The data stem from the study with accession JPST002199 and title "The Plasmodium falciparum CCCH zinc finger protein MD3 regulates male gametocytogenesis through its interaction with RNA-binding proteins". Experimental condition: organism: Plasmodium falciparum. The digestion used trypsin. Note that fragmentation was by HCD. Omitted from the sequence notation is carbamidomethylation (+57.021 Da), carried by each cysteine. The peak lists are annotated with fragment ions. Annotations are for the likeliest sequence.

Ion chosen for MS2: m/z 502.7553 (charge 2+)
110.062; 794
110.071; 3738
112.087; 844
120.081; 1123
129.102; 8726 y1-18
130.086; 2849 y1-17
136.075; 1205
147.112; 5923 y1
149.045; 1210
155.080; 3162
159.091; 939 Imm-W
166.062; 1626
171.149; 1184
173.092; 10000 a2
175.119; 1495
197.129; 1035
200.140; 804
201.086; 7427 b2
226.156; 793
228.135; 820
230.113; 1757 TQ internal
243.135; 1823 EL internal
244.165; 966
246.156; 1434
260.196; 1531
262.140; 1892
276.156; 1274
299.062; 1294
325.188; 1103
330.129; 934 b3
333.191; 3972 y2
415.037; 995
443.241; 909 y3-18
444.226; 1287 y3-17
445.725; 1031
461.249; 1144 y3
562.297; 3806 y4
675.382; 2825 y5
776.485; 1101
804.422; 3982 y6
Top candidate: AEELTQWK
Est. probability: 99%
PTMs: none
Elemental formula: C45H69N11O15
Monoisotopic mass: 1003.4975 Da
Mass error: -1.4 ppm
Measured neutral mass: 1003.496 Da
Order taken from the database: A1-E2